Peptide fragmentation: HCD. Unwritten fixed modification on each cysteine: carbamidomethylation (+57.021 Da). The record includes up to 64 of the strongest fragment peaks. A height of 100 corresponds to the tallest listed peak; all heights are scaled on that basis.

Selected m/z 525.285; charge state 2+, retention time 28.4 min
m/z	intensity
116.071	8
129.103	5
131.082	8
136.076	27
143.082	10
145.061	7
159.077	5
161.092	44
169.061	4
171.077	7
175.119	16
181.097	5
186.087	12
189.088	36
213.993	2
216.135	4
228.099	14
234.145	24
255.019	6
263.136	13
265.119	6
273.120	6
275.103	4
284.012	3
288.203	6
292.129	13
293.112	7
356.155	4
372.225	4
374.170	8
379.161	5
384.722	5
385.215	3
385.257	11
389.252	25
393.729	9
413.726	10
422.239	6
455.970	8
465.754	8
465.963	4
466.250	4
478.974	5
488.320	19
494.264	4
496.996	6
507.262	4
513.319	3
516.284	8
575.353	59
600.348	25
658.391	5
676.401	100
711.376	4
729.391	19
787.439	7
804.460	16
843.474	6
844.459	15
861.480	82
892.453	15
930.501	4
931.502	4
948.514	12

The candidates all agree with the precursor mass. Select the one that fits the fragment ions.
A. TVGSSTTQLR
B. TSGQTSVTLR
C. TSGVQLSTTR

TSGQTSVTLR (B). Matches (b and y ions) = 3 for A, 11 for B and 5 for C.

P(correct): 0.99
Matched peaks:
145.061 → internal-SG
161.092 → a2+
171.077 → b2-H2O+
175.119 → y1+
186.087 → internal-GQ
189.088 → b2+
228.099 → b3-H2O+
273.120 → internal-SGQ
288.203 → y2+
356.155 → b4-H2O+
372.225 → y3-NH3+
374.170 → b4+
389.252 → y3+
393.729 → y7-H2O++
422.239 → y8-H2O++
465.754 → y9-H2O++
466.250 → y9-NH3++
488.320 → y4+
516.284 → prec-H2O++
575.353 → y5+
658.391 → y6-H2O+
676.401 → y6+
787.439 → y7-NH3+
804.460 → y7+
843.474 → y8-H2O+
844.459 → y8-NH3+
861.480 → y8+
930.501 → y9-H2O+
931.502 → y9-H2O+ isotope
948.514 → y9+